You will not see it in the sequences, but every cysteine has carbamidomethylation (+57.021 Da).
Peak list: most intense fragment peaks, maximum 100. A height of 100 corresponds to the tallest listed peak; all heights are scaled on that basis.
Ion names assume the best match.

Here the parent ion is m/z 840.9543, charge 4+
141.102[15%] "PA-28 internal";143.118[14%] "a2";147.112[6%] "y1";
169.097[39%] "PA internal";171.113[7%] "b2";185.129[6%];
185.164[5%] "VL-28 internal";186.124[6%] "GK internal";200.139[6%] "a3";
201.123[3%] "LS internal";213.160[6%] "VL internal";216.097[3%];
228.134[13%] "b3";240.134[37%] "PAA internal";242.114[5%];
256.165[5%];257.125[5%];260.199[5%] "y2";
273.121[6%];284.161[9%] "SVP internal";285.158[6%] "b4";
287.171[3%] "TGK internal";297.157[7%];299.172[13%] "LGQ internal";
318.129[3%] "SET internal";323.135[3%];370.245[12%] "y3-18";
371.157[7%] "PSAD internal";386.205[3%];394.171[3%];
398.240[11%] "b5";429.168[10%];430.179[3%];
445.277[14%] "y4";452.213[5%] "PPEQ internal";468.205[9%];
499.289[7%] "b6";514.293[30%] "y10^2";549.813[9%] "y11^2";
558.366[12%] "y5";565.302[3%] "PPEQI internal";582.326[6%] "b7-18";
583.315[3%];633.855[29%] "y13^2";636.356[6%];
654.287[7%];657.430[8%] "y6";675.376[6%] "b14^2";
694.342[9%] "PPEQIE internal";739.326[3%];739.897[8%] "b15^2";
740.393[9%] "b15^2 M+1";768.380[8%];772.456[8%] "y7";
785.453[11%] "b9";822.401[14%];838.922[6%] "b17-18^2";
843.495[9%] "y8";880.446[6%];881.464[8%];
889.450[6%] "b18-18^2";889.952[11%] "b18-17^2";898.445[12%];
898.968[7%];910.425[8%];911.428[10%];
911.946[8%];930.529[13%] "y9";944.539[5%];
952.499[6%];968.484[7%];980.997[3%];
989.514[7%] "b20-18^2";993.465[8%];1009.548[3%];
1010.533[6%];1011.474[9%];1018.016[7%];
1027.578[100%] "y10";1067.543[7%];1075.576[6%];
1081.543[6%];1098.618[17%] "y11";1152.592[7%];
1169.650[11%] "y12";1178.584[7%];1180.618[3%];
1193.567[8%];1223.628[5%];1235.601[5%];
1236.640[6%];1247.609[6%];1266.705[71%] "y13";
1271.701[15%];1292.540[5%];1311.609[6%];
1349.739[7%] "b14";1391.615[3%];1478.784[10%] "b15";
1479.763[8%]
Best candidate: AVGGLTTGKPPEQIESETLSVPAAPSADVLGQLK
P(correct): 99%
Not ruled out: none
Modifications: none | Elemental formula: C147H246N38O51 | Calculated monoisotopic mass: 3359.7824 Da | Precursor mass error: +1.7 ppm | Intensity explained: 67% | Bonds covered: 20 of 33 | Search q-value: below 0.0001 | Measured neutral mass: 3359.788 Da | Order not fixed by the main ion series: A1-V2, T7-K9, P10-I14, S16-V21, G31-Q32

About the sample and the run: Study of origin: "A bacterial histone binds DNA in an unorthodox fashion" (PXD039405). The sample: organism: Bdellovibrio bacteriovorus; material: cells; extract: whole cell extract; method: Q Exactive, HCD, 120 min gradient. Digestion enzyme: trypsin. Fragmented using HCD.